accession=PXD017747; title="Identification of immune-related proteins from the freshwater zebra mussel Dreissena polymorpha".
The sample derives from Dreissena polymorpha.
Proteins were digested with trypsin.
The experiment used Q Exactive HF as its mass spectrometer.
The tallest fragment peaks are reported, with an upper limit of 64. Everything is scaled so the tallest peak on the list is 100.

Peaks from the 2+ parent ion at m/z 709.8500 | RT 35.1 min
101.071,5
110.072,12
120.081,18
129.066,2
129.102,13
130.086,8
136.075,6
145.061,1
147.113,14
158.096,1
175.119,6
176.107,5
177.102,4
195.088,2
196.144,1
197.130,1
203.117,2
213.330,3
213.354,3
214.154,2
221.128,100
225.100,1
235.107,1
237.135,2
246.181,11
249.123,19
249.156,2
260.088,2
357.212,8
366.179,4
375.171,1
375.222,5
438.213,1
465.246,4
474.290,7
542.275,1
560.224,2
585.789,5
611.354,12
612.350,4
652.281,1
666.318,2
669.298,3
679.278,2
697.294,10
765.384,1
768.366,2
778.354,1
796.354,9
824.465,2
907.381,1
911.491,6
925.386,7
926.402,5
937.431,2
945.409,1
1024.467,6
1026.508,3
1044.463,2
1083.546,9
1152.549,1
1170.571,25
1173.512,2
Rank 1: TFSGDSNVHVEVK
How sure: confident, 99%
PTMs: none | Chemical formula: C61H95N17O22 | Calculated mass: 1417.6838 Da | Precursor mass error: +1.2 ppm | Matched intensity: 75% | Bonds covered: 10 of 12 | Residues whose order the peaks leave open: T1-F2, N7-V8
Peak labels: 221.128 = a2; 1170.571 = y11; 249.123 = b2; 120.081 = imm. F; 147.113 = y1; 129.102 = y1-H2O; 611.354 = y5; 110.072 = imm. H; 246.181 = y2; 1083.546 = y10; 357.212 = y3-H2O; 130.086 = y1-NH3; 474.290 = y4; 911.491 = y8; 585.789 = y11++; 375.222 = y3; 465.246 = int. VHVE; 366.179 = int. HVE; 1026.508 = y9; 260.088 = int. SGD; 237.135 = int. VH; 1173.512 = b11; 824.465 = y7; 1044.463 = b10; 1152.549 = y11-H2O; 235.107 = int. FS; 945.409 = b9; 375.171 = b4-H2O; 542.275 = y10++; 145.061 = int. SG